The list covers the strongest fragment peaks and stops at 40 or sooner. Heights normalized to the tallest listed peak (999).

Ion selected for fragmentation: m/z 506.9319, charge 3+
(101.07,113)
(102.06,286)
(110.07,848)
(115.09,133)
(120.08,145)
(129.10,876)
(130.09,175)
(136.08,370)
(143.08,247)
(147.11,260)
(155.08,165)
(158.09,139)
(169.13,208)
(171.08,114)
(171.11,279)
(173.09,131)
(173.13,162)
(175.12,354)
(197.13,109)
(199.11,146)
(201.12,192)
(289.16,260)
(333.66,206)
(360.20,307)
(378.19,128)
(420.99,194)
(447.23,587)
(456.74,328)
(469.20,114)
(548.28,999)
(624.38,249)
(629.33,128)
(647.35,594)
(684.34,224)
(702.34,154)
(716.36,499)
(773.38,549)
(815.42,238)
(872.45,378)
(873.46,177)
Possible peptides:
1. KAEGGATSAVVTSAGGR - very strong, 99%
Mods: none
Monoisotopic mass: 1517.7798 Da
Explained intensity: 51%
Bonds covered: 8 of 16
Neutral mass: 1517.774 Da
Order not fixed by the main ion series: K1-S8
Annotated peaks: 175.12 [y1]; 289.16 [y3]; 360.20 [y4]; 447.23 [y5]; 548.28 [y6]; 647.35 [y7]; 702.34 [b8]; 773.38 [b9]; 872.45 [b10]; 158.09 [y1-NH3]; 629.33 [y7-H2O]; 684.34 [b8-H2O]; 378.19 [b9-H2O^2]; 155.08 [int(AT-H2O)]; 171.11 [int(AV)]; 173.09 [int(AT)]; 173.13 [int(VT-CO)]; 201.12 [int(VT)]; 102.06 [imm E]

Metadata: The sample was obtained from Drosophila melanogaster. The digestion used trypsin. Precursors were fragmented using HCD; instrument: Q Exactive.